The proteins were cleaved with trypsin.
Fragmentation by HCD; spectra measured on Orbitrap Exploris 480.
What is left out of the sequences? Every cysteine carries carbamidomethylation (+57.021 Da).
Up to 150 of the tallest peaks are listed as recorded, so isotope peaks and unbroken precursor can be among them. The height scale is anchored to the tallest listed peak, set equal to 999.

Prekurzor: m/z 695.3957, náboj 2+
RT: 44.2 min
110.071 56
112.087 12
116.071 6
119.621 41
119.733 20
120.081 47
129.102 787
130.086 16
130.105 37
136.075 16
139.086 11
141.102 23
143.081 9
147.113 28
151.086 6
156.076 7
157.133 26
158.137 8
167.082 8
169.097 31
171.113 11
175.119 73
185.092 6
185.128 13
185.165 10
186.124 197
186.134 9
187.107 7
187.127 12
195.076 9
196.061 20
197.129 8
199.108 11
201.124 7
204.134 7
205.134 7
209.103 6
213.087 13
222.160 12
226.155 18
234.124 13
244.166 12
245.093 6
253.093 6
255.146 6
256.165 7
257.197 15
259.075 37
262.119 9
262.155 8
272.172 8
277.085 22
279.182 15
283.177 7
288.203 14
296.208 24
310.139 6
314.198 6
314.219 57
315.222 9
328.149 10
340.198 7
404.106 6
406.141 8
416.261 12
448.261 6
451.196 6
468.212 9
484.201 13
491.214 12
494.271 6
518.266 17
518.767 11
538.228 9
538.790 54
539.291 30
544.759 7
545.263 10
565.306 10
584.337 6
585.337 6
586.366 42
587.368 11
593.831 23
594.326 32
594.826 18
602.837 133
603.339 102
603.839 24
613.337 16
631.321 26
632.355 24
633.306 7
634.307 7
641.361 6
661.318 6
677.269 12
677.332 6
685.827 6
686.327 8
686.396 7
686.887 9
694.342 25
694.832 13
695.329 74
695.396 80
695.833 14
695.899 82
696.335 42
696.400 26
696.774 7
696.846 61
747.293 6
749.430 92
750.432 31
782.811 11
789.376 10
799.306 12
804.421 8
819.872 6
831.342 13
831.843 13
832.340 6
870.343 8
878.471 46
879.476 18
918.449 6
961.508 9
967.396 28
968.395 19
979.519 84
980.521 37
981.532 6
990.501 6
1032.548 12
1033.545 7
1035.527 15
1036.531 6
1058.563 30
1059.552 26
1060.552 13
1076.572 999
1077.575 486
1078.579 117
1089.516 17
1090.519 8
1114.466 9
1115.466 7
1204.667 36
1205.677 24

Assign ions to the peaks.
  175.119 y1+
  288.203 y2+
  416.261 y3+
  586.366 y5+
  749.430 y6+
  878.471 y7+
  979.519 y8+
  1076.572 y9+
  538.790 y9++
  1204.667 y10+
  602.837 y10++
  186.124 b2+
  314.219 b3+
  641.361 b6+
  804.421 b7+
  961.508 y8-H2O+
  1058.563 y9-H2O+
  1059.552 y9-NH3+
  593.831 y10-H2O++
  594.326 y10-NH3++
  169.097 b2-NH3+
  296.208 b3-H2O+
  686.396 prec-H2O++
  686.887 prec-NH3++
  695.396 prec++
  171.113 GI internal
  199.108 PT internal
  226.155 KP internal
  257.197 KK internal
  310.139 PTE-H2O internal
  328.149 PTE internal
  491.214 PTEY internal
  661.318 PTEYGI internal
  112.087 imm R-NH3
  136.075 imm Y
  187.127 b2+ M+1
  315.222 b3+ M+1
  539.291 y9++ M+1
  587.368 y5+ M+1
  594.826 y10-NH3++ M+1
  603.339 y10++ M+1
  603.839 y10++ M+2
  695.899 prec++ M+1
  696.400 prec++ M+2
  750.432 y6+ M+1
  879.476 y7+ M+1
  980.521 y8+ M+1
  981.532 y8+ M+2
  1060.552 y9-NH3+ M+1
  1077.575 y9+ M+1
  1078.579 y9+ M+2
  1205.677 y10+ M+1

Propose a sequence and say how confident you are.
GKKPTEYGIQLR
Assignment confidence: secure, 99%

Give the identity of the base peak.
The ion observed at m/z 1076.572 is y9+. It represents the last 9 residues (PTEYGIQLR), charge 1+.